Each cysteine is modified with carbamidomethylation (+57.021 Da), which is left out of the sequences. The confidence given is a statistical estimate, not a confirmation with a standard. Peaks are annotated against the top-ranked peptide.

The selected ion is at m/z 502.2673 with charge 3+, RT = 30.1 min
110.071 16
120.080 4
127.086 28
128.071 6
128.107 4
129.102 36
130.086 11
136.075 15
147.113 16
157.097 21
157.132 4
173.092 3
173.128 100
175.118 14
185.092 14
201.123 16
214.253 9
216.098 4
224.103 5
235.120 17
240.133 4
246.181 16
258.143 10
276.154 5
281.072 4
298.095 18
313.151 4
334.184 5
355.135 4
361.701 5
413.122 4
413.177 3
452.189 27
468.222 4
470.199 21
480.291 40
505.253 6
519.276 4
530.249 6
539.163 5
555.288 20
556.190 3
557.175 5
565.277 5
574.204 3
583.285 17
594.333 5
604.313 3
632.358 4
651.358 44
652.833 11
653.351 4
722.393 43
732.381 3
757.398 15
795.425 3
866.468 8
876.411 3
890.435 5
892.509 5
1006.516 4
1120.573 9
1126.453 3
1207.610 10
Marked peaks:
  110.071 imm(H)
  129.102 y1-H2O+
  130.086 y1-NH3+
  147.113 y1+
  157.097 int(PS-CO)
  173.128 a2+
  185.092 int(PS)
  201.123 b2+
  235.120 int(PH)
  246.181 y2+
  334.184 int(PHV)
  361.701 y7++
  413.177 int(PSGGGG)
  480.291 y4+
  594.333 y5+
  604.313 y14++
  651.358 y6+
  652.833 y15++
  722.393 y7+
  892.509 y9+
  1120.573 y13+
  1207.610 y14+
Hits:
* SLPSGGGGGLAGNPHVK	very strong, 99%
Calculated mass: 1503.7794 Da; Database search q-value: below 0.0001; From protein: ALIX V-shaped domain-containing protein (DPMN_056792, A0A9D4HTJ0); Taxon: Dreissena polymorpha; Measured neutral mass: 1503.780 Da; Stretches of unproven order: S1-L2, G9-L10, P14-H15

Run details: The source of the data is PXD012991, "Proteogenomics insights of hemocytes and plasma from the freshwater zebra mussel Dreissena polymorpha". The sample is from Dreissena polymorpha. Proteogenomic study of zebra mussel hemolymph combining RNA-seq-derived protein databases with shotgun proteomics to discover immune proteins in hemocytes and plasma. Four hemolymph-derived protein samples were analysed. The peptides result from digestion with trypsin. Mass spectrometer: Q Exactive.